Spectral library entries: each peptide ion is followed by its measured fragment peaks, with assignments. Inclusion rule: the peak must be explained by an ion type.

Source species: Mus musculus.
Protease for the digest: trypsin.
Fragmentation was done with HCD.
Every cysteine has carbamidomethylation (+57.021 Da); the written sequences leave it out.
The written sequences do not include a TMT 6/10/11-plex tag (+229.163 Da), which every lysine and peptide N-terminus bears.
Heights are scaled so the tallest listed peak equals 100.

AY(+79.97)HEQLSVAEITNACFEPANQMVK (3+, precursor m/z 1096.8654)
101.0713	4	imm(Q)
102.0553	9	imm(E)
110.0716	13	imm(H)
120.0810	14	imm(F)
136.0757	17	imm(Y)
141.1022	4	int. PA-CO
158.0922	5	int. NA-CO
169.0973	14	int. PA
171.1127	6	int. VA
186.0874	5	int. NA
201.0871	6	int. AE
215.1400	6	int. IT
230.1696	64	tag ion
287.1345	19	int. TNA
376.2745	69	y1+
411.1987	8	int. PANQ
469.7013	32	b5++
475.3430	39	y2+
526.2457	7	b6++
526.7474	8	b6++ iso1
544.2369	8	b2+
560.7587	20	b7-H2O++
569.7590	8	b7++
606.3853	31	y3+
610.2923	16	b8-H2O++
653.3073	5	a3+
654.8135	15	b9++
681.2947	15	b3+
719.3279	7	b10++
734.4452	16	y4+
810.3378	22	b4+
848.4879	7	y5+
938.3965	25	b5+
1016.5740	100	y7+
1051.4771	21	b6+
1120.5060	17	b7-H2O+
1145.6176	14	y8+
1219.5652	17	b8-H2O+
1292.6842	14	y9+
1308.6195	6	b9+
1437.6475	7	b10+
1452.7000	13	y10+
Estimated confidence: almost certain, 99%